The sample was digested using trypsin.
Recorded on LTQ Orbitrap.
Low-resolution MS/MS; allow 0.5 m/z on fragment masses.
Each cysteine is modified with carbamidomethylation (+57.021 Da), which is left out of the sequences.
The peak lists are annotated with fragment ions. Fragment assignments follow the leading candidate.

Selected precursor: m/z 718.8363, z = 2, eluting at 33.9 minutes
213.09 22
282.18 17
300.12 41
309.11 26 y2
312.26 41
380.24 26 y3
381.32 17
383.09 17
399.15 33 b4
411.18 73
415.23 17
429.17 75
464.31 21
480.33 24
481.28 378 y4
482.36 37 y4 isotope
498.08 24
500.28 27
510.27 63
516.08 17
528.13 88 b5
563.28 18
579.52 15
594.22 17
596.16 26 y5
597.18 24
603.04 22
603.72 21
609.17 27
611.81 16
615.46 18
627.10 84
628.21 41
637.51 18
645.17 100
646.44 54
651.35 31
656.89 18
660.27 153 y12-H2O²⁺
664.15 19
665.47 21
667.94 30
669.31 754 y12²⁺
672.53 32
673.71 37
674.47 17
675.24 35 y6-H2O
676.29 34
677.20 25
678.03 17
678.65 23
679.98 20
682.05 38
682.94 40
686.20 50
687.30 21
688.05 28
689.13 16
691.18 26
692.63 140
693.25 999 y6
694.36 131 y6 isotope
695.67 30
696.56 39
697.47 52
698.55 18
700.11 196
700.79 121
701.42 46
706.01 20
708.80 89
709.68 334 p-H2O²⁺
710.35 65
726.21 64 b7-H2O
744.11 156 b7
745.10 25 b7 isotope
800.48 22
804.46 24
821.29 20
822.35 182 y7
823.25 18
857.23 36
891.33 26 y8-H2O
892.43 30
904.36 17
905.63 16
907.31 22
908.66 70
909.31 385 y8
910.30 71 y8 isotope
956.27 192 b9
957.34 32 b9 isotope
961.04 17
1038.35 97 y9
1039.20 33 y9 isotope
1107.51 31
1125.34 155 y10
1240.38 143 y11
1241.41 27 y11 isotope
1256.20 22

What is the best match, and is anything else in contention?
1) VPDSESEPDTAQR[+6.0201] (0.99)

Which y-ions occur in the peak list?
y2, y3, y4, y5, y6, y7, y8, y9, y10, y11 and y12.